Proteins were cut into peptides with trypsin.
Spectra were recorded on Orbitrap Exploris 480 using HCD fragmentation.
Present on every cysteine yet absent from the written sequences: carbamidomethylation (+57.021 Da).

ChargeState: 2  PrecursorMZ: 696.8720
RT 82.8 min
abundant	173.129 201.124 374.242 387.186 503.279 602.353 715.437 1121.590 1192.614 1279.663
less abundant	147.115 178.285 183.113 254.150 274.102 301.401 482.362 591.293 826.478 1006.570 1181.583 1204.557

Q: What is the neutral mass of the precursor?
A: 1391.729 Da. Working: subtract the proton mass 1.00728 from the m/z, then multiply by 2.

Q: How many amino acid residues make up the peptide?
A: Peptide length = 12 residues.

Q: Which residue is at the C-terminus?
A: K, lysine.

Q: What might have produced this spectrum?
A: ISADYQLVENLK - 99%

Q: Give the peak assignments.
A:
ion	m/z
y1	147.115
a2	173.129
b2-H2O	183.113
b2	201.124
b3-H2O	254.150
int. SAD	274.102
y3	374.242
b4	387.186
y4	503.279
y5	602.353
y6	715.437
y7-NH3	826.478
y8	1006.570
y9	1121.590
y10	1192.614
y11	1279.663

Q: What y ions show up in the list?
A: y1, y3, y4, y5, y6, y8, y9, y10 and y11.

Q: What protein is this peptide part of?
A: Serpin B8 (BV898_06176, A0A1W0WXG7, Hypsibius exemplaris), residues 291 to 302.

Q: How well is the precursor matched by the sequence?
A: The calculated m/z is 696.8721, so the error is -0.1 ppm.

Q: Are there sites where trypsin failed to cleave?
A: Missed cleavages: none.